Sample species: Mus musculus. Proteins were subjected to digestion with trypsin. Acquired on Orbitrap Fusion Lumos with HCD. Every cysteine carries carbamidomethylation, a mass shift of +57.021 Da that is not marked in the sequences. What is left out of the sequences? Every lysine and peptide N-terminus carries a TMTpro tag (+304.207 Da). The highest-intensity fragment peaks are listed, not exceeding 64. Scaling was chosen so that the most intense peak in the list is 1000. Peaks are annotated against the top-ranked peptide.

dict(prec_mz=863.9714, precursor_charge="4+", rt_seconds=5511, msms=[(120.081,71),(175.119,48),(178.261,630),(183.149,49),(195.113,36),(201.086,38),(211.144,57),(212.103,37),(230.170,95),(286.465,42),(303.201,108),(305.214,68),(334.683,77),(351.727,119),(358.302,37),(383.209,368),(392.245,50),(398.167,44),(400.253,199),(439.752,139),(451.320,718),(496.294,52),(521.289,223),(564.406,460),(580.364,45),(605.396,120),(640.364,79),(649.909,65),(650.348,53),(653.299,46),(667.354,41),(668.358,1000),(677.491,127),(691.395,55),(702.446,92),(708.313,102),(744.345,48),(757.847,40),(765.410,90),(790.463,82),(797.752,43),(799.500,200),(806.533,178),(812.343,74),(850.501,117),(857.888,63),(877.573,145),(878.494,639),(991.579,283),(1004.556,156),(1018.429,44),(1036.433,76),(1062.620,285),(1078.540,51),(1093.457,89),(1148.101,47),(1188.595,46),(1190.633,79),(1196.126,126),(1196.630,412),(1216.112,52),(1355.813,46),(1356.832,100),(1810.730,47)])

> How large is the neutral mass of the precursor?
From (m/z − 1.00728) × 4 we get 3451.856 Da.

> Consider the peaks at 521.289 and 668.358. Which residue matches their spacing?
Peak-to-peak difference 147.069; matches phenylalanine (F), residue mass 147.068.

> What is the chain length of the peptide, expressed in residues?
A total of 28 residues.

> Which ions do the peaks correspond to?
451.320,y1+
564.406,y2+
677.491,y3+
806.533,y4+
877.573,y5+
649.909,y9++
1355.813,y10+
790.463,y12++
1196.126,y21++
797.752,y21+++
392.245,b1+
521.289,b2+
668.358,b3+
765.410,b4+
878.494,b5+
991.579,b6+
1062.620,b7+
650.348,b3-H2O+
640.364,a3+
850.501,a5+
183.149,internal PI-CO
195.113,internal PP
201.086,internal AE
211.144,internal PI
212.103,internal PGG
398.167,internal PGGGE
120.081,imm(F)
305.214,whole tag

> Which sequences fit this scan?
SEFPILAPGGGEGEEVSHGPPQVAELLK [0.99]

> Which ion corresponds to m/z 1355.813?
The signal at m/z 1355.813 corresponds to y10+, namely the last 10 residues (GPPQVAELLK), charge 1+.

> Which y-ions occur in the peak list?
y1, y2, y3, y4, y5, y9, y10, y12 and y21.

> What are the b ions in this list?
b1, b2, b3, b4, b5, b6 and b7.

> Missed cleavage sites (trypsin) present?
No missed sites.